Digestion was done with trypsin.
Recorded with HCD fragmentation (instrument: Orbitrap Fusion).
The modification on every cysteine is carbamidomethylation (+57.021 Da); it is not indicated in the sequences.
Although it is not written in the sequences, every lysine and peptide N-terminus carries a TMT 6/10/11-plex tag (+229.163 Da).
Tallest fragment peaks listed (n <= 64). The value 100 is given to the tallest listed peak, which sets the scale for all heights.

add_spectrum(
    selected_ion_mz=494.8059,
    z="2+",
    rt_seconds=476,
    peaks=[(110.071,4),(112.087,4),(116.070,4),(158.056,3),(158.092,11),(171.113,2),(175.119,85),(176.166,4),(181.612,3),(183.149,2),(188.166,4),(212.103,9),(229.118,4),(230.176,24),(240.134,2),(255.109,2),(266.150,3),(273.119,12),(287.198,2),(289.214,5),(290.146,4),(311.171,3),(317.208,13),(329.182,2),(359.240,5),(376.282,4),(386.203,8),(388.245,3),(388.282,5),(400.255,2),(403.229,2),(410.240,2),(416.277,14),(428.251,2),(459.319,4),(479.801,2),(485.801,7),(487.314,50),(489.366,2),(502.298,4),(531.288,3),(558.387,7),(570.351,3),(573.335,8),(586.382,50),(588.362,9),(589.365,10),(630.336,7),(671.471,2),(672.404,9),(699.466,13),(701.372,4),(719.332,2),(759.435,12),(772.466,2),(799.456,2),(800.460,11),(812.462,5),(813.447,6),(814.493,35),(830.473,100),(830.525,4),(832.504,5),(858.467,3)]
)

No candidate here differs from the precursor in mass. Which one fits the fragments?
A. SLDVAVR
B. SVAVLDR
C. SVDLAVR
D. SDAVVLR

Option B: SVAVLDR.

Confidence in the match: 0.95
Interpreted peaks: 175.119 = y1 +R, 290.146 = y2 +D, 403.229 = y3 +L, 502.298 = y4 +V, 573.335 = y5 +A, 672.404 = y6 +V, 317.208 = b1 +S, 416.277 = b2 +V, 487.314 = b3 +A, 586.382 = b4 +V, 699.466 = b5 +L, 814.493 = b6 +D, 158.092 = y1-NH3, 273.119 = y2-NH3, 386.203 = y3-NH3, 388.282 = a2, 459.319 = a3, 558.387 = a4, 671.471 = a5, 485.801 = prec-H2O^2, 171.113 = internal-VA, 229.118 = internal-LD, 112.087 = imm(R-NH3)